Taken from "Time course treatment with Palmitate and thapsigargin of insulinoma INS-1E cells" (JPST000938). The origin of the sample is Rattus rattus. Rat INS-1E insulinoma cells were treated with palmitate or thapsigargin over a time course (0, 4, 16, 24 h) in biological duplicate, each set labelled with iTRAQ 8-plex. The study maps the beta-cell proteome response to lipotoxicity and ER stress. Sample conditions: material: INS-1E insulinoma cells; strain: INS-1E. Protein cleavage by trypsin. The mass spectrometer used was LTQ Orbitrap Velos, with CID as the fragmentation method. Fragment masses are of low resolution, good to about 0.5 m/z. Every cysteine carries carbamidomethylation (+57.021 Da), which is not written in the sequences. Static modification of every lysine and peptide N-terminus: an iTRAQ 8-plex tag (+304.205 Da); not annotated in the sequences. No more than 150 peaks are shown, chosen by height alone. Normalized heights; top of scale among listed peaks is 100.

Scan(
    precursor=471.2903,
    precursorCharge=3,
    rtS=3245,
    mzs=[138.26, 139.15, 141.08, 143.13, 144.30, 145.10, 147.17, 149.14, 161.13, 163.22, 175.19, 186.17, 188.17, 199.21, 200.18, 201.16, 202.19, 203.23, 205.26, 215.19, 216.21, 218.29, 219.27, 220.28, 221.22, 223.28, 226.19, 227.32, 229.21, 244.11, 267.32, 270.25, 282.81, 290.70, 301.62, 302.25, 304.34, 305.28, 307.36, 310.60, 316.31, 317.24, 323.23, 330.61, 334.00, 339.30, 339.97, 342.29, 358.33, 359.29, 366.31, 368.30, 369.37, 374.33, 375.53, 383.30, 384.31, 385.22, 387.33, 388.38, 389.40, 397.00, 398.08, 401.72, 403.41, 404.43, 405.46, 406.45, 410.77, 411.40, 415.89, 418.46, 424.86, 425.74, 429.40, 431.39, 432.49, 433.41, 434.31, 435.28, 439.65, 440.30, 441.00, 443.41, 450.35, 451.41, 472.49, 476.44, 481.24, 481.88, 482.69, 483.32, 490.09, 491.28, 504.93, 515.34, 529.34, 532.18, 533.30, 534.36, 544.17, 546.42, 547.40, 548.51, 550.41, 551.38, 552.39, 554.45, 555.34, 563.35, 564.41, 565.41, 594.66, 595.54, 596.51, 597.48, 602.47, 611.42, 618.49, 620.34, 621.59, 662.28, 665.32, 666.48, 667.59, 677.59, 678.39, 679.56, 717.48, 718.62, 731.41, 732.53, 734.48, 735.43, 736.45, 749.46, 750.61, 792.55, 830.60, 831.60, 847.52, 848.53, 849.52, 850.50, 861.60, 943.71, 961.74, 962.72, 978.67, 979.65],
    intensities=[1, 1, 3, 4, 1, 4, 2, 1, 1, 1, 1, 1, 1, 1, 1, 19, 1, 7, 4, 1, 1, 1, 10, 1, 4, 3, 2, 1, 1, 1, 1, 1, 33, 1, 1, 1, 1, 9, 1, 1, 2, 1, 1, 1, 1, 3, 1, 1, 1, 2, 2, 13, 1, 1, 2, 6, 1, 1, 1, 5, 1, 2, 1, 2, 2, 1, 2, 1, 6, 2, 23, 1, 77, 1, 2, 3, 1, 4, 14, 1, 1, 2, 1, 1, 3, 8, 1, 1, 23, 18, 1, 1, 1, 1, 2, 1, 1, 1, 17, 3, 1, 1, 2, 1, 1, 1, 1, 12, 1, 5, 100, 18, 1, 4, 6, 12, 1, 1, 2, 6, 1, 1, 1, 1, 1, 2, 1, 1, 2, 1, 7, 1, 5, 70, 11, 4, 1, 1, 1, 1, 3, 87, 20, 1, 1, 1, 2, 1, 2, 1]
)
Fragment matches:
451.41 y1
564.41 y2
282.81 y2^2
677.59 y3
339.30 y3^2
397.00 y4^2
440.30 y5^2
978.67 y6
434.31 b1
533.30 b2
620.34 b3
735.43 b4
368.30 b4^2
848.53 b5
424.86 b5^2
433.41 y1-H2O
547.40 y2-NH3
415.89 b5-H2O^2
435.28 b1 13C
534.36 b2 13C
565.41 y2 13C
736.45 b4 13C
849.52 b5 13C
979.65 y6 13C
Best hit: EVSDLIK (prob. 99%)
Mass error: -3.7 ppm
Bonds covered: 6 of 6
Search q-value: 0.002
Protein match: Nucleoporin 205 (Nup205, A0A8I5ZJ67)
Protein positions: 257-263